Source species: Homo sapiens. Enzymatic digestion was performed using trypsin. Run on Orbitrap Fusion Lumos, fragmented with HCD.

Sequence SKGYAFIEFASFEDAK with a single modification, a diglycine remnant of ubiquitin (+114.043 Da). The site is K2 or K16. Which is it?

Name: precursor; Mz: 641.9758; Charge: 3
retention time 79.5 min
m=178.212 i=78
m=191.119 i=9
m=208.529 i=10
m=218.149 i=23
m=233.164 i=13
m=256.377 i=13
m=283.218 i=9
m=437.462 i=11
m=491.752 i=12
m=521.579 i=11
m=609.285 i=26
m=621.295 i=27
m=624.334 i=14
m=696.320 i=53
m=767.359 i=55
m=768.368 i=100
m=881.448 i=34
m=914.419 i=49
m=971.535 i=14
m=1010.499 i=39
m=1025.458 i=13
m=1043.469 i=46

Result: site K2, SK(gg)GYAFIEFASFEDAK. The evidence from y(6) at 696.320, y(7) at 767.359 and b(6) at 768.368 fits K2 and not K16.

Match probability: 0.99
Marked peaks: y(2) (218.15); y(5) (609.29); b(5) (621.30); y(6) (696.32); y(7) (767.36); b(6) (768.37); b(7) (881.45); y(8) (914.42); b(8) (1010.50); y(9)-H2O (1025.46); y(9) (1043.47)